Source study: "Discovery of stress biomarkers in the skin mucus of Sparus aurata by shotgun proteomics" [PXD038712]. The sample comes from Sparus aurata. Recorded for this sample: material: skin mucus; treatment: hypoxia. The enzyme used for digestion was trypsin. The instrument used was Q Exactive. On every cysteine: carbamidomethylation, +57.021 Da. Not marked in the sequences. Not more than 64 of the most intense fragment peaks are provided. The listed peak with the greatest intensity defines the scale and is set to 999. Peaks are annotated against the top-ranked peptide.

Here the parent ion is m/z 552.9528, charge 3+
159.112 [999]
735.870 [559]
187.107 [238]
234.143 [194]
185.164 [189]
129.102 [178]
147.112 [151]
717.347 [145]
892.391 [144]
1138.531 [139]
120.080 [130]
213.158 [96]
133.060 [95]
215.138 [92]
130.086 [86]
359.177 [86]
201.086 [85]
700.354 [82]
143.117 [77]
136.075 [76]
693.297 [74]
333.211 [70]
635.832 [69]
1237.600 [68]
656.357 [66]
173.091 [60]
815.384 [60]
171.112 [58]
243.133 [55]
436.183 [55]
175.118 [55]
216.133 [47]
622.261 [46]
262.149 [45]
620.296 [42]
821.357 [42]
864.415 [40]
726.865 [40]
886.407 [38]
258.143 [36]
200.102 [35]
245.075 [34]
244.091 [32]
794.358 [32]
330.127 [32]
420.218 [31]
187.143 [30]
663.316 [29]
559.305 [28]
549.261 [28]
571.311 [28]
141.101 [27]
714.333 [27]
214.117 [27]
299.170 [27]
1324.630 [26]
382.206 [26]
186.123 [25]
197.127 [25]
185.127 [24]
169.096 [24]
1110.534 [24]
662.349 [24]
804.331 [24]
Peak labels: y1 +K (147.11); y2 +S (234.14); y3 +V (333.21); y5 +PE (559.31); y6 +P (656.36); y10^2 (571.31); y11^2 +E (635.83); y12^2 +E (700.35); y13^2 +A (735.87); b2 +SV (187.11); b3 +A (258.14); b12 (1324.63); y1-H2O (129.10); y1-NH3 (130.09); y2-H2O (216.13); y13-H2O^2 (726.87); b2-H2O (169.10); a2 (159.11); VA-CO internal (143.12); VA internal (171.11); AE-CO internal (173.09); AE internal (201.09); EL-CO internal (215.14); EL internal (243.13); AEE internal (330.13)
Peptide matches:
1) SVAEELDRTPPEVSK [confident]
Modified residues: none
Formula: C70H117N19O27
Precursor error: -0.0 ppm
Bond coverage: 9 of 14
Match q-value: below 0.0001
Neutral mass: 1655.837 Da